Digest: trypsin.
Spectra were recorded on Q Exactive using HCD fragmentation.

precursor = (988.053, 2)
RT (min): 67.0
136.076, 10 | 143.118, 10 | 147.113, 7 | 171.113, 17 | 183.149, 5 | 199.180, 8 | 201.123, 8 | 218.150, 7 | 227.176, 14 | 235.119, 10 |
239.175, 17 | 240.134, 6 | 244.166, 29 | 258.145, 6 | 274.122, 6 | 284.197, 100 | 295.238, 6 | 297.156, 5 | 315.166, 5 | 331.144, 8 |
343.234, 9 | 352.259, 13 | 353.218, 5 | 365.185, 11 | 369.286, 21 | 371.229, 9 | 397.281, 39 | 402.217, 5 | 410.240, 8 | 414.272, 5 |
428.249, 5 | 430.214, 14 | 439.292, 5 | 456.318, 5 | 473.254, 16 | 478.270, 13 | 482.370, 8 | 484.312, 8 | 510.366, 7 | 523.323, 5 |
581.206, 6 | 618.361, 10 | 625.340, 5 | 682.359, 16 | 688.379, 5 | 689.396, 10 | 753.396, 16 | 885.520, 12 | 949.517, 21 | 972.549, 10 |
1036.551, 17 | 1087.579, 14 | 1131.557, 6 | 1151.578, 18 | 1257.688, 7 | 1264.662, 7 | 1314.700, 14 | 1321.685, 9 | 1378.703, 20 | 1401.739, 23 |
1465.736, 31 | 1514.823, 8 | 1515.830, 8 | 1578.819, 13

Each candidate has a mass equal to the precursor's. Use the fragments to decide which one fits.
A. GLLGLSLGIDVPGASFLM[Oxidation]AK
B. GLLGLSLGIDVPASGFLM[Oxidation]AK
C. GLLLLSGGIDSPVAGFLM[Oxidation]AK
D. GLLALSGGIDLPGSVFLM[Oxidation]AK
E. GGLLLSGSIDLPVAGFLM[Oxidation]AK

Select C (GLLLLSGGIDSPVAGFLM[Oxidation]AK). How many b and y ions does each candidate match? 11 for A, 12 for B, 19 for C, 8 for D and 8 for E.

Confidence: 0.99
Peak labels:
143.118  a2
147.113  y1
171.113  b2
199.180  int LL-CO
201.123  y2-NH3
218.150  y2
227.176  int LL
240.134  int LSG-H2O
258.145  int LSG
284.197  b3
315.166  int LSGG
365.185  y3
369.286  a4
371.229  int LLSG
397.281  b4
414.272  y4-CH4SO
478.270  y4
482.370  a5
510.366  b5
618.361  y6-CH4SO
625.340  y5
682.359  y6
689.396  y7-CH4SO
753.396  y7
885.520  y9-CH4SO
949.517  y9
972.549  y10-CH4SO
1036.551  y10
1087.579  y11-CH4SO
1151.578  y11
1257.688  y13-CH4SO
1264.662  y12
1314.700  y14-CH4SO
1321.685  y13
1378.703  y14
1401.739  y15-CH4SO
1465.736  y15
1514.823  y16-CH4SO
1515.830  y16-CH4SO iso1
1578.819  y16